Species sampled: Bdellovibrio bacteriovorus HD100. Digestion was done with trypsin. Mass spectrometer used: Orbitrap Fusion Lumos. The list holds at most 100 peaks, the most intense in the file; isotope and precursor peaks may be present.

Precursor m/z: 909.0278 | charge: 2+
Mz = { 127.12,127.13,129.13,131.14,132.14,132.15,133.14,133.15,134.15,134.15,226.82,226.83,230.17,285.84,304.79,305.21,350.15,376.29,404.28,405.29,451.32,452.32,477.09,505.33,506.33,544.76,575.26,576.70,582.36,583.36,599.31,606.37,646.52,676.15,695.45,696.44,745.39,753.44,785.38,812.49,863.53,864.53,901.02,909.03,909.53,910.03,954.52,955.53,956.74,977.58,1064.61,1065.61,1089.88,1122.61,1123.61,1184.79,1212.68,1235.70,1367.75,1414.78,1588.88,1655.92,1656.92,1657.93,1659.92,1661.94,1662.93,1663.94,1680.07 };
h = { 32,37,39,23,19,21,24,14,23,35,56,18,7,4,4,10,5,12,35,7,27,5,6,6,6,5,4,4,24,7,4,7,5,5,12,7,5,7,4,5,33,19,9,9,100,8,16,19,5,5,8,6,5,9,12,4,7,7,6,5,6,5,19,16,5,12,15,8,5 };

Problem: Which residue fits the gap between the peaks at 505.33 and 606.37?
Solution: Delta = 101.04; match: threonine (T) (residue mass 101.05).

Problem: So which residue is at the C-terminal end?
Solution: Lysine, symbol K.

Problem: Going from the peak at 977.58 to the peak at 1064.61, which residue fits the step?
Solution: That is a gap of 87.03, so it matches serine (S) (residue mass 87.03).

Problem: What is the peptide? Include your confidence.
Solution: [TMTpro]-VTTFSNPALMK[TMTpro] [99%]

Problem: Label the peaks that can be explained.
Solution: reporter ion 127.12; reporter ion 127.13; reporter ion 129.13; reporter ion 131.14; reporter ion 132.14; reporter ion 132.15; reporter ion 133.14; reporter ion 133.15; reporter ion 134.15; reporter ion 134.15; intact tag 305.21; a1 376.29; b1 404.28; b1 13C 405.29; y1 451.32; y1 13C 452.32; b2 505.33; y2 582.36; y2 13C 583.36; b3 606.37; y3 695.45; b4 753.44; y5 863.53; y5 13C 864.53; p(2+) 909.03; b6 954.52; b6 13C 955.53; y6 977.58; y7 1064.61; y7 13C 1065.61; b8 1122.61; b9 1235.70